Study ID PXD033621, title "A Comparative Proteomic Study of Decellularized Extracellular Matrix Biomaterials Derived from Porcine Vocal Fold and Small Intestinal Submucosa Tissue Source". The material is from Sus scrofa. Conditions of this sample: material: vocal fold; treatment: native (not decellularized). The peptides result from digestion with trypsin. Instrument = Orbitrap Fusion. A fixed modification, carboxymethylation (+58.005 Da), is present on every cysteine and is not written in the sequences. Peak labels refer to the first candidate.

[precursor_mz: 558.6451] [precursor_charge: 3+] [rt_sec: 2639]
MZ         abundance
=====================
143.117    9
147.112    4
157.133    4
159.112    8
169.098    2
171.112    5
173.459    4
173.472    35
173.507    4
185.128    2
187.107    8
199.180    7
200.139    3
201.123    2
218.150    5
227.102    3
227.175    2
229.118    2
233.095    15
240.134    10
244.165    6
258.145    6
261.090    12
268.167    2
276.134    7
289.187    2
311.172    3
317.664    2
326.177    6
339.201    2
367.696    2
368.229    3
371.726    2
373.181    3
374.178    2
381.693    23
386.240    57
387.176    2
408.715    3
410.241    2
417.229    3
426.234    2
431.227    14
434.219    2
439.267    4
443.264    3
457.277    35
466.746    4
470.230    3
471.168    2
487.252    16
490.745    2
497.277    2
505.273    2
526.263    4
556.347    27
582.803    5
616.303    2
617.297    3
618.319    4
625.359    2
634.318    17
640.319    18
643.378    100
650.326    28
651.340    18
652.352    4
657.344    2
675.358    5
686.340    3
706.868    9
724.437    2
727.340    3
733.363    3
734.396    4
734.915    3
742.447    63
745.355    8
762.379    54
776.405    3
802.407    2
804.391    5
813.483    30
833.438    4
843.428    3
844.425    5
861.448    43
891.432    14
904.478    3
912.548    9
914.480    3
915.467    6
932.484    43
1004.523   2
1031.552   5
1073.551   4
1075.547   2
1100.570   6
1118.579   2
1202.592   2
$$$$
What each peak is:
mz,ion
147.11,y1
218.15,y2
289.19,y3
386.24,y4
457.28,y5
556.35,y6
643.38,y7
742.45,y8
371.73,y8++
813.48,y9
912.55,y10
487.25,b4
634.32,b5
317.66,b5++
762.38,b6
381.69,b6++
861.45,b7
431.23,b7++
932.48,b8
466.75,b8++
1031.55,b9
1118.58,b10
200.14,y2-H2O
201.12,y2-NH3
368.23,y4-H2O
724.44,y8-H2O
470.23,b4-NH3
617.30,b5-NH3
745.36,b6-NH3
373.18,b6-NH3++
844.43,b7-NH3
914.48,b8-H2O
1100.57,b10-H2O
143.12,VA-CO internal
159.11,VS-CO internal
169.10,AP internal
171.11,VA internal
187.11,VS internal
240.13,APA internal
258.15,AVS internal
268.17,VAP internal
276.13,QF internal
311.17,APAA internal
339.20,VAPA internal
Peptide matches:
- KTEQFQVAVSVAPAAK (98%)
Modified residues: none; Monoisotopic mass: 1672.9148 Da; Error: -0.8 ppm; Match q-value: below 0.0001; Neutral mass: 1672.913 Da; Order not fixed by the main ion series: K1-Q4